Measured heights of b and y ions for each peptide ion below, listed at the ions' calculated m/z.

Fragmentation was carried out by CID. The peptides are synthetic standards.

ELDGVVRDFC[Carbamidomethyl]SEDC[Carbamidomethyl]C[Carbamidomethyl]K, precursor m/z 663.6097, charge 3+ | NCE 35
234.091/1% y3 2+
243.134/3% b2
307.143/2% y2
356.125/1% y5 2+
358.161/1% b3
385.214/1% b7 2+
399.641/4% y6 2+
415.182/1% b4
467.174/4% y3
479.657/8% y7 2+
514.251/4% b5
553.191/3% y8 2+
582.201/15% y4
596.277/7% b10 2+
610.704/4% y9 2+
613.319/3% b6
639.793/4% b11 2+
688.755/29% y10 2+
704.314/2% b12 2+
711.244/9% y5
738.289/100% y11 2+
761.828/2% b13 2+
769.420/1% b7
787.823/4% y12 2+
798.276/27% y6
816.334/11% y13 2+
873.848/21% y14 2+
884.447/1% b8
921.858/1% b15 2+
930.390/1% y15 2+
958.306/14% y7
1031.516/2% b9
1105.375/1% y8
1220.402/1% y9
1278.578/1% b11

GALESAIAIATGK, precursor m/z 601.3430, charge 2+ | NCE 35
204.134/13% y2
242.150/11% b3
305.182/62% y3
337.216/1% y7 2+
371.193/21% b4
376.219/100% y4
416.250/1% y9 2+
458.225/13% b5
480.772/3% y10 2+
489.303/79% y5
529.262/54% b6
537.314/49% y11 2+
560.340/77% y6
572.832/2% y12 2+
642.346/49% b7
673.424/93% y7
713.383/63% b8
744.461/36% y8
826.467/85% b9
831.493/76% y9
897.504/83% b10
960.536/34% y10
998.552/30% b11
1055.573/2% b12
1073.620/4% y11

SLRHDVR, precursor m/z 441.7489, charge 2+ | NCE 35
175.119/11% y1
201.123/1% b2
247.645/1% b4 2+
274.187/84% y2
305.159/2% b5 2+
341.691/2% y5 2+
354.693/2% b6 2+
357.224/6% b3
389.214/3% y3
398.233/2% y6 2+
494.283/2% b4
526.273/8% y4
609.310/100% b5
682.374/1% y5
708.379/12% b6

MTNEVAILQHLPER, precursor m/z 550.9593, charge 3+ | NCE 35
175.119/1% y1
233.095/6% b2
304.162/1% y2
326.182/1% y5 2+
347.138/1% b3
390.212/1% y6 2+
401.214/5% y3
446.754/7% y7 2+
476.181/5% b4
503.296/6% y8 2+
514.298/3% y4
538.814/34% y9 2+
569.290/2% b10 2+
575.249/3% b5
588.348/25% y10 2+
625.832/1% b11 2+
646.286/1% b6
651.357/3% y5
652.870/16% y11 2+
674.358/1% b12 2+
709.891/100% y12 2+
738.879/1% b13 2+
759.371/2% b7
760.415/56% y13 2+
779.416/1% y6
872.455/1% b8
892.500/1% y7
1000.513/1% b9
1005.584/1% y8
1076.621/1% y9
1137.572/1% b10
1175.690/1% y10
1250.656/1% b11
1304.732/1% y11

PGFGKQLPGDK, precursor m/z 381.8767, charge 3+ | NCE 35
147.113/7% y1
155.081/8% b2
208.611/16% y4 2+
244.137/7% b5 2+
262.140/3% y2
265.153/2% y5 2+
302.150/6% b3
308.166/5% b6 2+
319.161/6% y3
329.182/4% y6 2+
359.171/8% b4
364.708/28% b7 2+
393.229/2% y7 2+
413.235/3% b8 2+
416.214/100% y4
421.740/6% y8 2+
441.745/1% b9 2+
487.266/27% b5
495.274/27% y9 2+
499.259/29% b10 2+
523.785/38% y10 2+
529.298/20% y5
615.325/4% b6
657.357/4% y6
728.409/9% b7
785.452/1% y7
825.462/1% b8
842.473/1% y8
882.483/1% b9

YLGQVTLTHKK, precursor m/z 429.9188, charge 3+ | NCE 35
138.108/1% y2 2+
147.113/1% y1
257.161/1% y4 2+
275.208/1% y2
277.155/9% b2
313.703/1% y5 2+
334.176/1% b3
364.227/1% y6 2+
412.267/1% y3
413.761/1% y7 2+
462.235/1% b4
477.790/1% y8 2+
506.301/100% y9 2+
513.314/1% y4
561.303/1% b5
562.843/9% y10 2+
571.322/1% b10 2+
626.398/1% y5
662.351/1% b6
727.446/1% y6
775.435/1% b7
826.515/1% y7
876.483/1% b8
954.573/1% y8
1013.541/1% b9

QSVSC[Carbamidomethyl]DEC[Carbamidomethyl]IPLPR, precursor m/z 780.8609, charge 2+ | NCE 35
272.172/12% y2
315.166/4% b3
378.215/1% y6 2+
385.256/3% y3
402.198/1% b4
482.309/100% y4
500.250/1% y8 2+
562.229/1% b5
580.265/3% y9 2+
595.393/8% y5
623.781/5% y10 2+
673.316/4% y11 2+
677.256/2% b6
755.423/10% y6
806.299/3% b7
884.466/6% y7
966.329/2% b8
999.493/11% y8
1079.413/18% b9
1159.523/6% y9
1176.466/1% b10
1246.555/16% y10
1289.550/8% b11
1345.624/5% y11
1386.603/2% b12
1432.656/1% y12